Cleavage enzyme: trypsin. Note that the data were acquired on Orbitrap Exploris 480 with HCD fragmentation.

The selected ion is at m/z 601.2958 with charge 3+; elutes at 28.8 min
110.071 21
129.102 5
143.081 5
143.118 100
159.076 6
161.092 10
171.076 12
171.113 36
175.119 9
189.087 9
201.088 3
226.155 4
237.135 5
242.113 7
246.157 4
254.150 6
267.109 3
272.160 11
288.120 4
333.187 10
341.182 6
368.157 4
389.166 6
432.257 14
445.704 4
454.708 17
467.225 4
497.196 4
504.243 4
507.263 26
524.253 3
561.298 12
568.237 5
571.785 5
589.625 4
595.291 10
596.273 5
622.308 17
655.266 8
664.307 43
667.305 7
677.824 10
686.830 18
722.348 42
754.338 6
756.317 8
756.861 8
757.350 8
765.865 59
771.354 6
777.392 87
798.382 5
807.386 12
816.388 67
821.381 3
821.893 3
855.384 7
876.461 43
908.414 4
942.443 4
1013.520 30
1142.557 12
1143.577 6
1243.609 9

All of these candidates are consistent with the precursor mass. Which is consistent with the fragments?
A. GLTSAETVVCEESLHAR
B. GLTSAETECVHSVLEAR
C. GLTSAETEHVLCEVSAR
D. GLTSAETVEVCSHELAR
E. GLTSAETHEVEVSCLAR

C, that is, GLTSAETEHVLCEVSAR.

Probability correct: 0.99
Ion assignments:
175.119	y1 +R
246.157	y2 +A
333.187	y3 +S
432.257	y4 +V
561.298	y5 +E
664.307	y6 +C
777.392	y7 +L
876.461	y8 +V
1013.520	y9 +H
507.263	y9^2
1142.557	y10 +E
571.785	y10^2
1243.609	y11 +T
622.308	y11^2
686.830	y12^2 +E
722.348	y13^2 +A
765.865	y14^2 +S
816.388	y15^2 +T
171.113	b2 +GL
272.160	b3 +T
677.824	y12-H2O^2
756.861	y14-H2O^2
757.350	y14-NH3^2
807.386	y15-H2O^2
254.150	b3-H2O
341.182	b4-H2O
771.354	b8-H2O
908.414	b9-H2O
454.708	b9-H2O^2
504.243	b10-H2O^2
143.118	a2
595.291	p-H2O^3
159.076	int SA
161.092	int TS-CO
171.076	int TS-H2O
189.087	int TS
201.088	int AE
237.135	int HV
267.109	int EH
288.120	int SAE
368.157	int TEH
389.166	int TSAE
467.225	int TEHV
497.196	int ETEH
110.071	H immonium